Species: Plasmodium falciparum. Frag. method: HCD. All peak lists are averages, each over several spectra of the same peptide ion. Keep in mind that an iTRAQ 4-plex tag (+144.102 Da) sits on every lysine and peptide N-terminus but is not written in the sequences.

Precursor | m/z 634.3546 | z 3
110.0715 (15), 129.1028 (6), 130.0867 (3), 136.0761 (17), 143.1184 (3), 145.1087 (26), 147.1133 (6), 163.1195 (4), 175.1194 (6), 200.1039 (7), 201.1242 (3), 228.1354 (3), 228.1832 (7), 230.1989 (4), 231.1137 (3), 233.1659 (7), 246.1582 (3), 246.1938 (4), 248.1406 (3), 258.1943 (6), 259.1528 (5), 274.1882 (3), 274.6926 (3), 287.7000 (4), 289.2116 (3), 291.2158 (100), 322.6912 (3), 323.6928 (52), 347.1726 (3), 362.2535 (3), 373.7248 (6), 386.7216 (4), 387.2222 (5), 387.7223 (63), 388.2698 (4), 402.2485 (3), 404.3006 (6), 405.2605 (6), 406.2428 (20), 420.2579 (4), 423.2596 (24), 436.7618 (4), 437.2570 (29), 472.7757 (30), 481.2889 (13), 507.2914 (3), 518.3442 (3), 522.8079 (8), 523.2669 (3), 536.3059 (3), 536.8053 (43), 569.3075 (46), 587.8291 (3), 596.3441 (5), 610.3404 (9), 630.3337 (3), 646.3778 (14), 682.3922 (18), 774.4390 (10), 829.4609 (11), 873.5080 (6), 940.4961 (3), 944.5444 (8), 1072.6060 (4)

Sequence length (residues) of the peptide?
The peptide has 12 residues.

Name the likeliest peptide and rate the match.
NKDQVAQFIYDK - 0.99

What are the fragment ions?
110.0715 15 ?
129.1028 6 ?
130.0867 3 ?
136.0761 17 imm Y
143.1184 3 ?
145.1087 26 intact tag
147.1133 6 ?
163.1195 4 ?
175.1194 6 ?
200.1039 7 internal AQ
201.1242 3 ?
228.1354 3 internal QV
228.1832 7 ?
230.1989 4 ?
231.1137 3 ?
233.1659 7 ?
246.1582 3 ?
246.1938 4 ?
248.1406 3 ?
258.1943 6 ?
259.1528 5 b1
274.1882 3 y1-NH3
274.6926 3 ?
287.7000 4 ?
289.2116 3 ?
291.2158 100 y1
322.6912 3 ?
323.6928 52 b3^2+
347.1726 3 internal AQF
362.2535 3 ?
373.7248 6 ?
386.7216 4 ?
387.2222 5 ?
387.7223 63 b4^2+
388.2698 4 ?
402.2485 3 ?
404.3006 6 ?
405.2605 6 ?
406.2428 20 y2
420.2579 4 ?
423.2596 24 ?
436.7618 4 ?
437.2570 29 b5^2+
472.7757 30 b6^2+
481.2889 13 ?
507.2914 3 ?
518.3442 3 ?
522.8079 8 ?
523.2669 3 ?
536.3059 3 ?
536.8053 43 b7^2+
569.3075 46 y3
587.8291 3 ?
596.3441 5 ?
610.3404 9 b8^2+
630.3337 3 ?
646.3778 14 b3
682.3922 18 y4
774.4390 10 b4
829.4609 11 y5
873.5080 6 b5
940.4961 3 y6-NH3
944.5444 8 b6
1072.6060 4 b7

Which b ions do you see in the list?
b1, b3, b4, b5, b6, b7 and b8.